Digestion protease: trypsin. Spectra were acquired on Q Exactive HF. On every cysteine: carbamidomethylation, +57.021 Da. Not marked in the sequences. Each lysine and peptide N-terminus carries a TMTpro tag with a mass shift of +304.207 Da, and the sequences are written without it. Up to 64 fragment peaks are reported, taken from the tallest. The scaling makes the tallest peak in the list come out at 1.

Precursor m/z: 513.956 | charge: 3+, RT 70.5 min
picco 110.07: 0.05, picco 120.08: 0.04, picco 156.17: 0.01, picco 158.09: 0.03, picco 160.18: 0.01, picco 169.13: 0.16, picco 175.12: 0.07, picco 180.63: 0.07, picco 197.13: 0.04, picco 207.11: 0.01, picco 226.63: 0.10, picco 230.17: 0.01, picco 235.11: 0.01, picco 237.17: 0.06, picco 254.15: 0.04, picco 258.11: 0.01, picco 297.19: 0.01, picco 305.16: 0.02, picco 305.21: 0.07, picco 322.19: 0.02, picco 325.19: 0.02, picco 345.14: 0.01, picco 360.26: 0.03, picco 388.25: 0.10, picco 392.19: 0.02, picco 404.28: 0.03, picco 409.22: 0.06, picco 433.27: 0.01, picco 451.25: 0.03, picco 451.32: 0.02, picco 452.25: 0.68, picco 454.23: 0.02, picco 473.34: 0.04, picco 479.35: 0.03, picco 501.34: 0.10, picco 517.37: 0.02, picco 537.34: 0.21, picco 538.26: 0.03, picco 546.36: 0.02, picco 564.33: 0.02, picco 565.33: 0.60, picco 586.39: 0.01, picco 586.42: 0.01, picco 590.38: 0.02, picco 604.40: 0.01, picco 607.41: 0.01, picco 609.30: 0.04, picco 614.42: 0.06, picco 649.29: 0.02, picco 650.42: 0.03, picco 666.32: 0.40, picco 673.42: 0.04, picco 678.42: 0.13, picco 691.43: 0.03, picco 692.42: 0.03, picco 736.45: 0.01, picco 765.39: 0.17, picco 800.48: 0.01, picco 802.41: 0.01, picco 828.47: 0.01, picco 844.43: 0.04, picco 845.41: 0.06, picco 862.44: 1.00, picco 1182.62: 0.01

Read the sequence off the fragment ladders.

Precursor neutral mass is 1538.846 Da (m/z 513.956, charge state 3+).

y ions read from the C-terminal end; the starting point is water plus a proton (19.018):
y1 175.12: +156.10 = R
y2 322.19: +147.07 = F
y3 409.22: +87.03 = S
y4 538.26: +129.04 = E
y5 609.30: +71.04 = A
y6 666.32: +57.02 = G
y7 765.39: +99.07 = V
y8 862.44: +97.05 = P
From the last y ion to the whole peptide (MH+): 677.41 = residues not identified by this step

Series: b; read from: N-terminus; start: a proton (1.007):
b1 452.25: +451.24 = M(+15.99) with the terminal +304.21
b2 565.33: +113.08 = L/I
b3 678.42: +113.09 = L/I

The peptide assignment is M(+15.99)ILPVGAESFR, for which the calculated mass is 1538.845 Da. Caveat: nothing in these steps tells L from I.

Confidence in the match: 99%
Peak labels: 175.12 [y1], 322.19 [y2], 409.22 [y3], 538.26 [y4], 609.30 [y5], 666.32 [y6], 765.39 [y7], 862.44 [y8], 452.25 [b1], 565.33 [b2], 678.42 [b3], 158.09 [y1-NH3], 305.16 [y2-NH3], 392.19 [y3-NH3], 649.29 [y6-NH3], 844.43 [y8-H2O], 845.41 [y8-NH3], 501.34 [b2-CH4SO], 614.42 [b3-CH4SO], 537.34 [a2], 650.42 [a3], 169.13 [internal-PV-CO], 197.13 [internal-PV], 207.11 [internal-SF-CO], 235.11 [internal-SF], 254.15 [internal-PVG], 258.11 [internal-GAE], 325.19 [internal-PVGA], 345.14 [internal-GAES], 454.23 [internal-PVGAE], 120.08 [imm F], 305.21 [cleaved tag]